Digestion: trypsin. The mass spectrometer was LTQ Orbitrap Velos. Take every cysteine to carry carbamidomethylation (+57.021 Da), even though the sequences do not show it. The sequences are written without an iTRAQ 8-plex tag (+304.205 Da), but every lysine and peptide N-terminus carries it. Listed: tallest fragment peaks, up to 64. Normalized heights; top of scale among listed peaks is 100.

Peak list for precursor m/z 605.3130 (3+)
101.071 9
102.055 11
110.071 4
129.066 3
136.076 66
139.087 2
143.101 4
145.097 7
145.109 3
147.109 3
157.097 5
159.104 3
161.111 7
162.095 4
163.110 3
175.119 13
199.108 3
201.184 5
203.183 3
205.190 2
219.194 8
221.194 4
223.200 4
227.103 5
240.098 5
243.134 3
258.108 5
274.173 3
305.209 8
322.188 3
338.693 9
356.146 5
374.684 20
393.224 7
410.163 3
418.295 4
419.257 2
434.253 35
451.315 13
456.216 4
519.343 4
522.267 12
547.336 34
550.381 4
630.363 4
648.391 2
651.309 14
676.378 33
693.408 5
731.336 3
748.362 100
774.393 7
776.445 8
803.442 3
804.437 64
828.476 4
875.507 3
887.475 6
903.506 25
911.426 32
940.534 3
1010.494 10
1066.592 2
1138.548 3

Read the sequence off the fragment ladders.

Taking the precursor at m/z 605.3130 with its charge of 3+, we get a neutral mass of 1812.917 Da.

Starting from water plus a proton (19.018), the y series reads from the C-terminus:
y1 175.119: +156.101 = R
y3 393.224: +218.105 = possibly A + F
y4 522.267: +129.043 = E
y5 651.309: +129.042 = E
y6 748.362: +97.053 = P
y7 911.426: +163.064 = Y
y8 1010.494: +99.068 = V
y9 1138.548: +128.054 = Q
Step from the last y ion to MH+: 675.38 = a stretch that the mass alone does not identify

b ladder (N-terminus first), start = proton (1.007):
b1 434.253: +433.246 = E with the terminal +304.21
b2 547.336: +113.083 = L/I
b3 676.378: +129.042 = E
b4 804.437: +128.059 = Q
b5 903.506: +99.069 = V

That gives ELEQVYPEE<218.105>R; these steps do not settle the rest. L is written for L/I.

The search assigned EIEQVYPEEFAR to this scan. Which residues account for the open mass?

218.105 Da is FA, whose residues add up to 218.106.
The whole peptide comes to 1812.920 Da, against 1812.917 measured.

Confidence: 0.99
Fragment assignments: 101.071 is imm(Q) | 102.055 is imm(E) | 136.076 is imm(Y) | 175.119 is y_1 | 199.108 is int. PE-CO | 227.103 is int. PE | 240.098 is int. EQ-H2O | 243.134 is int. IE | 258.108 is int. EQ | 356.146 is int. PEE | 374.684 is y_6²⁺ | 393.224 is y_3 | 434.253 is b_1 | 456.216 is y_7²⁺ | 519.343 is a_2 | 522.267 is y_4 | 547.336 is b_2 | 648.391 is a_3 | 651.309 is y_5 | 676.378 is b_3 | 731.336 is y_6-NH3 | 748.362 is y_6 | 776.445 is a_4 | 804.437 is b_4 | 875.507 is a_5 | 903.506 is b_5 | 911.426 is y_7 | 1010.494 is y_8 | 1138.548 is y_9